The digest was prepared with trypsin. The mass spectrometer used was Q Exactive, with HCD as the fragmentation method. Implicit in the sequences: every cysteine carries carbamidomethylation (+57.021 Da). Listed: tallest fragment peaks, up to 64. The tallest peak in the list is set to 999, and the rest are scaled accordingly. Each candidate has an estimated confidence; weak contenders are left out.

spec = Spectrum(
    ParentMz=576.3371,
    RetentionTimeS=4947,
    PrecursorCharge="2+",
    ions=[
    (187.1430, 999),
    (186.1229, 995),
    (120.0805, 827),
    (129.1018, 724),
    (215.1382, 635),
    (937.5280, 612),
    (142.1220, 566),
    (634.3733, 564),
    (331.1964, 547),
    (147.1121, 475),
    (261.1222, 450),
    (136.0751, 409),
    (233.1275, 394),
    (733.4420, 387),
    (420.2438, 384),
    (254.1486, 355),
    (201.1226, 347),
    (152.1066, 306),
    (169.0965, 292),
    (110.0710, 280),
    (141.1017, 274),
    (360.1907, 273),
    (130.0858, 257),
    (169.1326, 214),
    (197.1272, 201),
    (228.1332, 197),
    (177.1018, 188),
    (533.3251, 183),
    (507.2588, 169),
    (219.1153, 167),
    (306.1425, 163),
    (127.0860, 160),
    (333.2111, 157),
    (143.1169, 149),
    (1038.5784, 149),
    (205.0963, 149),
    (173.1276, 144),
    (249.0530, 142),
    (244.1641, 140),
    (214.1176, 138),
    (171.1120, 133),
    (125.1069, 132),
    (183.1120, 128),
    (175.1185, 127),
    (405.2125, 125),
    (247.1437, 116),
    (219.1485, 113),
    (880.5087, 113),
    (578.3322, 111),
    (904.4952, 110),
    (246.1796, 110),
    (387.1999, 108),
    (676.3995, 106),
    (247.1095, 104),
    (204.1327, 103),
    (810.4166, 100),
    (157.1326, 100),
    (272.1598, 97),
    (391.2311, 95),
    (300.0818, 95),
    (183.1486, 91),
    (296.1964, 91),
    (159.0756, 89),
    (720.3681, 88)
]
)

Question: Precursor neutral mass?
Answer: The calculation (m/z − 1.00728) × 2 returns 1150.660 Da.

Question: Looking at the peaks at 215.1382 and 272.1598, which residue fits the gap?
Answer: The peaks are 57.0216 apart, matching glycine (G) with residue mass 57.0215.

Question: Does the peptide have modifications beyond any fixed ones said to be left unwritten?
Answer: The answer is no.

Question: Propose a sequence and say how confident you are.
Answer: LTGFVTISSVK (0.99)

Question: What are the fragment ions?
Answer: immonium F at 120.0805 | y1-H2O+ at 129.1018 | y1-NH3+ at 130.0858 | y1+ at 147.1121 | a2+ at 187.1430 | b2-H2O+ at 197.1272 | b2+ at 215.1382 | a3+ at 244.1641 | y2+ at 246.1796 | b3-H2O+ at 254.1486 | b3+ at 272.1598 | int TGF at 306.1425 | y3+ at 333.2111 | int TGFV at 405.2125 | y4+ at 420.2438 | y5+ at 533.3251 | y6+ at 634.3733 | y7+ at 733.4420 | y8+ at 880.5087 | y9+ at 937.5280 | y10+ at 1038.5784

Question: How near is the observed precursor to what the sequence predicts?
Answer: The mass error is -0.1 ppm, as the calculated m/z is 576.3372.

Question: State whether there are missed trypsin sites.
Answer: No missed cleavages.

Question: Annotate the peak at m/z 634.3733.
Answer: The signal at m/z 634.3733 corresponds to y6+, namely the last 6 residues (TISSVK), charge 1+.

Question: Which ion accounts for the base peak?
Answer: Peak m/z 187.1430 -> a2+: the first 2 residues (LT), charge 1+, minus CO.